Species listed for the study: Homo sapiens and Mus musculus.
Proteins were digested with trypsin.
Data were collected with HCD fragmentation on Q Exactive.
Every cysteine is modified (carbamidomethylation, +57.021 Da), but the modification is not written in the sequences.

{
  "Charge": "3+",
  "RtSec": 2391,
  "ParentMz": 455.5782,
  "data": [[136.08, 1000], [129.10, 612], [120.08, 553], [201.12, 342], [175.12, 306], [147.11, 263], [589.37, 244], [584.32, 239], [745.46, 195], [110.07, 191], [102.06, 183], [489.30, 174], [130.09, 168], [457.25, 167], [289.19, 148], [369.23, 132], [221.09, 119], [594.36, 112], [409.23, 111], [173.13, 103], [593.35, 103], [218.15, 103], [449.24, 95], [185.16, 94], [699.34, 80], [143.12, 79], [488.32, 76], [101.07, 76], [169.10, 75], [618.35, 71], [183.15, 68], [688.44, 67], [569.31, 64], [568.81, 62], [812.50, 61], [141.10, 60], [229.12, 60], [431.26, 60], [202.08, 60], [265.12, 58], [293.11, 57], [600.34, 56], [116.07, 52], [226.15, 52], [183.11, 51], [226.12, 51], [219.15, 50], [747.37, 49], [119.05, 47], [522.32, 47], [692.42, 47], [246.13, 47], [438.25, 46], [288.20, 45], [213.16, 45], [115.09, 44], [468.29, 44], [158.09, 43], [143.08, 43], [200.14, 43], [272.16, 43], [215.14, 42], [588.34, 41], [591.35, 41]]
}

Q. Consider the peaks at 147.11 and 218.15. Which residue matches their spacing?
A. The two peaks differ by 71.04; this matches alanine (A), residue mass 71.04.

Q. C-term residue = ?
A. Lysine [K].

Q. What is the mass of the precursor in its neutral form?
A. The expression (m/z − 1.00728) × 3 evaluates to 1363.713 Da.

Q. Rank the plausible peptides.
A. DIRAQYESIAAK
Confidence: 99%
Alternative assignments: none found

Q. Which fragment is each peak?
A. 136.08 Y immonium; 129.10 y1-H2O; 201.12 a2; 147.11 y1; 584.32 b5; 102.06 E immonium; 489.30 y5; 130.09 y1-NH3; 289.19 y3; 218.15 y2; 101.07 Q immonium; 618.35 y6; 569.31 y10++ isotope; 568.81 y10++; 229.12 b2; 600.34 y6-H2O; 200.14 y2-H2O; 272.16 y3-NH3

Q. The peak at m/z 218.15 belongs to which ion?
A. That peak, m/z 218.15, is y2: the last 2 residues (AK), charge 1+.

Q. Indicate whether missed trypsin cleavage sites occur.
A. Cleavage did not occur after R3; the total is 1.